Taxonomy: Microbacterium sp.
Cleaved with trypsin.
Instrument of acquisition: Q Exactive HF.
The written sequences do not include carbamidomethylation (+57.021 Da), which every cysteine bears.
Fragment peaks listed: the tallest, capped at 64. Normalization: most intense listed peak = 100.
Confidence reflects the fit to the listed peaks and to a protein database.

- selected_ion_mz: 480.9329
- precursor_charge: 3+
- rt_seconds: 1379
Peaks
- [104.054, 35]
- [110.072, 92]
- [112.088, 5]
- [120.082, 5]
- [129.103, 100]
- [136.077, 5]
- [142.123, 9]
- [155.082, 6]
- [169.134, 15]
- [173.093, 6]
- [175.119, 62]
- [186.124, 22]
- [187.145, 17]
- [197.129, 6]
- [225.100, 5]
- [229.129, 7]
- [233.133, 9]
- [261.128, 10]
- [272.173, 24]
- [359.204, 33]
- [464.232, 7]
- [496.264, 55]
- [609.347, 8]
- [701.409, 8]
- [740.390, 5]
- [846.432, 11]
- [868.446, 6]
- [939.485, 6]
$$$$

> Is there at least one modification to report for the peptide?
Yes, it bears oxidation on M3.

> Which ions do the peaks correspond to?
y1 +R 175.12, y2 +P 272.17, y3 +S 359.20, y4 +H 496.26, y5 +I 609.35, y6 +M 740.39, y8 +GA 868.45, y9 +A 939.49, b7 701.41, int. HS 225.10, int. IM[Oxidation]-CO 233.13, int. IM[Oxidation] 261.13, M immonium 104.05, H immonium 110.07, R-NH3 immonium 112.09

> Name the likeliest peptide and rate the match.
KIM[Oxidation]LAGAMIHSPR - 99%

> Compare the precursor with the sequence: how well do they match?
Referenced to the computed m/z of 480.9320, the error is +1.9 ppm.

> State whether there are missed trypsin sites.
1 altogether: after K1.

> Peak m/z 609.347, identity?
The signal at m/z 609.347 corresponds to y5, namely the last 5 residues (IHSPR), charge 1+.